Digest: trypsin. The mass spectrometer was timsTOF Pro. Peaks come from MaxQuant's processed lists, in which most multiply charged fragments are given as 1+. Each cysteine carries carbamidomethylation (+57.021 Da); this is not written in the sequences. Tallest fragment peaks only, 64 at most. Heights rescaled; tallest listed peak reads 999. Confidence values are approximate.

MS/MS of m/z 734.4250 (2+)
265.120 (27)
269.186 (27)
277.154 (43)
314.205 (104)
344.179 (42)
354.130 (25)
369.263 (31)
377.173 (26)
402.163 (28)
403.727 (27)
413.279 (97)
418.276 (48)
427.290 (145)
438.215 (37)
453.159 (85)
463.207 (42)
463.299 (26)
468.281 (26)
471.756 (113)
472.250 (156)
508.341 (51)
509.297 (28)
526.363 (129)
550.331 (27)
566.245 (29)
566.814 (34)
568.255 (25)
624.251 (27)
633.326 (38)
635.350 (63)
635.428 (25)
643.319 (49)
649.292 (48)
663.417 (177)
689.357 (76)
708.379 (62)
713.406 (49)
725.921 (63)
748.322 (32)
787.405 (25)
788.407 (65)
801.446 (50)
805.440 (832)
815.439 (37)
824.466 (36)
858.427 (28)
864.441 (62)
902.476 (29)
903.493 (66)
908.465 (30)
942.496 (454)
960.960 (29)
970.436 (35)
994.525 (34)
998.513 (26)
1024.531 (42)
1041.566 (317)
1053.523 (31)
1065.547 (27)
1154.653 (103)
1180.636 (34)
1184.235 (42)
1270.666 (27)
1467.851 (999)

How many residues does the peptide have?
12 residues long.

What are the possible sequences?
  SLIIVHPSWFIR	high

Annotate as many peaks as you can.
y(5)+ = 708.379, y(6)+ = 805.440, y(7)+ = 942.496, y(7)++ = 471.756, y(8)+ = 1041.566, y(9)+ = 1154.653, b(3)+ = 314.205, b(4)+ = 427.290, b(5)+ = 526.363, b(6)+ = 663.417, b(10)+ = 1180.636, y(6)-NH3+ = 788.407, y(8)-NH3+ = 1024.531, b(5)-H2O+ = 508.341, a(6)+ = 635.428, precursor-NH3++ = 725.921, precursor+ = 1467.851

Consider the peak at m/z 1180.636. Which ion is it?
m/z 1180.636 is assigned as b(10)+, that is, the first 10 residues (SLIIVHPSWF), charge 1+.

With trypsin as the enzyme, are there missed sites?
Zero missed sites.

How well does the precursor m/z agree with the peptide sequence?
m/z calculated: 734.4272. Resulting error: -3.0 ppm.

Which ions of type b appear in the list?
b3, b4, b5, b6 and b10.